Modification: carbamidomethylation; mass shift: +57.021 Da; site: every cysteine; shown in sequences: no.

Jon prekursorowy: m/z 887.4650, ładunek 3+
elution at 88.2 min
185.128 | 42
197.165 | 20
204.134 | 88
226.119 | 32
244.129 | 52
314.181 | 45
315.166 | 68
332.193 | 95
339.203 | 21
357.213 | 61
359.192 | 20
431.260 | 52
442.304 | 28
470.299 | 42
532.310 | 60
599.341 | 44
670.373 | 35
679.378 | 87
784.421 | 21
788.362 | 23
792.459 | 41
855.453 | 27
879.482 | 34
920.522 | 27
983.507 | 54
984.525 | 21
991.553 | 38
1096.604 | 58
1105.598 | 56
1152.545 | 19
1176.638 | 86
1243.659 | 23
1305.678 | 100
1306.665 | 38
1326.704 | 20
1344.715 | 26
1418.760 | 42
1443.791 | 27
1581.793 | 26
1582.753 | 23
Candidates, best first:
#1 ALAGGAQGVLQIGTTAVQNQTANHPDK	60%
Annotation:
- y3 +PDK, 359.19
- y10, 1152.55
- y15, 1581.79
- b2 +AL, 185.13
- y2-H2O, 244.13
Probably mixed in: KDLLEANAQIFTVQGK (2+, m/z 887.99): y2 204.13, y3 332.19, b3 357.21, y4 431.26, b4 470.30, y5 532.31, b5 599.34, b6 670.37, y6 679.38, b7 784.42, y7 792.46, b8 855.45, y8 920.52, y9 991.55, b10 1096.60, y10 1105.60, y11 1176.64, y12 1305.68, b12 1344.72, y13 1418.76, b13 1443.79

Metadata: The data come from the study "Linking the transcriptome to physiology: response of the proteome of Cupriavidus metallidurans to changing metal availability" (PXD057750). The sample was obtained from Cupriavidus metallidurans CH34. Sample details: medium: Tris-buffered mineral salt medium with sodium gluconate. The proteins had been digested by trypsin. Mass spectrometer: Orbitrap Exploris 480. Fragmentation method: HCD.